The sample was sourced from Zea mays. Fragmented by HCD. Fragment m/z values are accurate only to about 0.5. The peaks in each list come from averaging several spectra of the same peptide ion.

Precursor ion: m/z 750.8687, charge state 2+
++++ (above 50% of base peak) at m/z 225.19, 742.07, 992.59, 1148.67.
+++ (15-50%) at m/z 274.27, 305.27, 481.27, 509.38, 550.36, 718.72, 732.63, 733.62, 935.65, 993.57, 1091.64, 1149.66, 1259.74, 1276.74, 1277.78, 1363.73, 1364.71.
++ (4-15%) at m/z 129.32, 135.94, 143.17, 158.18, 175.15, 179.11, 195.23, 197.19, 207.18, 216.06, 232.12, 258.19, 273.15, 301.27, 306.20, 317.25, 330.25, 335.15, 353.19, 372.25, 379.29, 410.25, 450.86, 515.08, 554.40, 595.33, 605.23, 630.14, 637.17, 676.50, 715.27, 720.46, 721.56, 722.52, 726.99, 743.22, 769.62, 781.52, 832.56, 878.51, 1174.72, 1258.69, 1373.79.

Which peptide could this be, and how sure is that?
HSQGVGGGTGIGNFGR (99%)

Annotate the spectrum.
{"y1": 175.15, "y2": 232.12, "y3": 379.29, "y5": 550.36, "y7": 720.46, "y9": 878.51, "y10": 935.65, "y11": 992.59, "y12": 1091.64, "y13": 1148.67, "y14": 1276.74, "y15": 1363.73, "b2": 225.19, "b3": 353.19, "b4": 410.25, "b5": 509.38, "b9": 781.52, "y1-NH3": 158.18, "y14-H2O": 1258.69, "y14-NH3": 1259.74, "y14-H2O++": 630.14, "b2-H2O": 207.18, "b3-H2O": 335.15, "b7-H2O": 605.23, "a2": 197.19, "a5": 481.27, "a7": 595.33, "precursor-H2O++": 742.07, "y11 isotope": 993.57, "y13 isotope": 1149.66, "y14 isotope": 1277.78, "y15 isotope": 1364.71}

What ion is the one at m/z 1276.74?
The ion y14 accounts for m/z 1276.74: the last 14 residues (QGVGGGTGIGNFGR), charge 1+.